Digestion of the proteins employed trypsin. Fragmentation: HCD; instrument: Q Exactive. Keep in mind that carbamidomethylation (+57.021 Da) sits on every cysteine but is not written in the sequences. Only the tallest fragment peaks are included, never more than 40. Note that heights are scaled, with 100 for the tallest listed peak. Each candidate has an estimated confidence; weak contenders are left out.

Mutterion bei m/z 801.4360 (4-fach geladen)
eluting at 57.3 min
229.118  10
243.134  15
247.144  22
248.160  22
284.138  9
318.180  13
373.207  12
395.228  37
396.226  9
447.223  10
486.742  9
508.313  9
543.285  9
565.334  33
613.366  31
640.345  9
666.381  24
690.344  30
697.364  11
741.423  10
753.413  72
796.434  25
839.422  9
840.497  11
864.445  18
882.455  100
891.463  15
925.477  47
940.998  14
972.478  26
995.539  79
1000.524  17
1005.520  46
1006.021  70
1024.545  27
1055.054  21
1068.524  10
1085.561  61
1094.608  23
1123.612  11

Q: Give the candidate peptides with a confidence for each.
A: VFAEKDPANIPWKDLGVEVVIESTGLFTK
P(correct): 99%
Runners-up: -

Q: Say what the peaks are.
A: 248.160 = y(2) | 395.228 = y(3) | 508.313 = y(4) | 565.334 = y(5) | 666.381 = y(6) | 753.413 = y(7) | 882.455 = y(8) | 995.539 = y(9) | 1094.608 = y(10) | 247.144 = b(2) | 318.180 = b(3) | 447.223 = b(4) | 690.344 = b(6) | 972.478 = b(9) | 486.742 = b(9)²⁺ | 1085.561 = b(10) | 543.285 = b(10)²⁺ | 891.463 = b(16)²⁺ | 940.998 = b(17)²⁺ | 1005.520 = b(18)²⁺ | 1055.054 = b(19)²⁺ | 864.445 = y(8)-H2O | 229.118 = int DL | 243.134 = int IE | 284.138 = int PW | 396.226 = int PANI | 640.345 = int PWKDL | 697.364 = int PWKDLG | 1006.021 = b(18)²⁺ M+1

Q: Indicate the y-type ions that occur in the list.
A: y2, y3, y4, y5, y6, y7, y8, y9 and y10.

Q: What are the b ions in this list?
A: b2, b3, b4, b6, b9, b10, b16, b17, b18 and b19.